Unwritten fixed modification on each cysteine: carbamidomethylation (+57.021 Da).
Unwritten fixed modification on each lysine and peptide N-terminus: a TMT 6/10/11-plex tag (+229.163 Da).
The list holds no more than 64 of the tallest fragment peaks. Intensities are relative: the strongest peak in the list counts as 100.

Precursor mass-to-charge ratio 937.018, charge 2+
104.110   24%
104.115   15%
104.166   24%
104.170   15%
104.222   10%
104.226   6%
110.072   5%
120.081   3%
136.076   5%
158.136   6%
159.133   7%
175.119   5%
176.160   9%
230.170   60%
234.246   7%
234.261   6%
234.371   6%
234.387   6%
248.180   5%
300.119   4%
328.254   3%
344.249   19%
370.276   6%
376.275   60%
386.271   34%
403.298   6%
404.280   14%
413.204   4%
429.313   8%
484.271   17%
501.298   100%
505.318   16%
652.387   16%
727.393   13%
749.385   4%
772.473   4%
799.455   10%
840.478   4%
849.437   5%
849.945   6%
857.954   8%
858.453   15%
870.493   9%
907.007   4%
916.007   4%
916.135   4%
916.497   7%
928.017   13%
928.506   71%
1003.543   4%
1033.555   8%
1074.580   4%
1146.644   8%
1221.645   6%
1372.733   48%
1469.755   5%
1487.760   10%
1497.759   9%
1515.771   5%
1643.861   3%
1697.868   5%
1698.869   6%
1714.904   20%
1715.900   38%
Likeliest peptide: RDPEIYAFFEK (very high, 99%)
Formula: C83[13C]8H135N17[15N]2O23; Theoretical neutral mass: 1872.0187 Da; Matched intensity: 60%; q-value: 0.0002; Order not fixed by the main ion series: P3-E4
Peak identities: 120.081 [immonium F], 136.076 [immonium Y], 230.170 [whole tag], 376.275 [y1], 386.271 [b1], 484.271 [b2-NH3], 501.298 [b2], 505.318 [y2], 652.387 [y3], 727.393 [b4], 749.385 [b10++], 799.455 [y4], 840.478 [b5], 870.493 [y5], 928.017 [parent-H2O++], 928.506 [parent-NH3++], 1003.543 [b6], 1033.555 [y6], 1074.580 [b7], 1146.644 [y7], 1221.645 [b8], 1372.733 [y9], 1469.755 [y10-H2O], 1487.760 [y10], 1497.759 [b10]

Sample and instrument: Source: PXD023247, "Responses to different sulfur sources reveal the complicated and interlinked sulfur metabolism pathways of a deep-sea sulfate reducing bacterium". The sample comes from Oceanidesulfovibrio marinus. Conditions of this sample: run type: fraction series; strain: CS1; material: cells. The digestion used trypsin. The instrument was Q Exactive Plus, and the fragmentation method was HCD.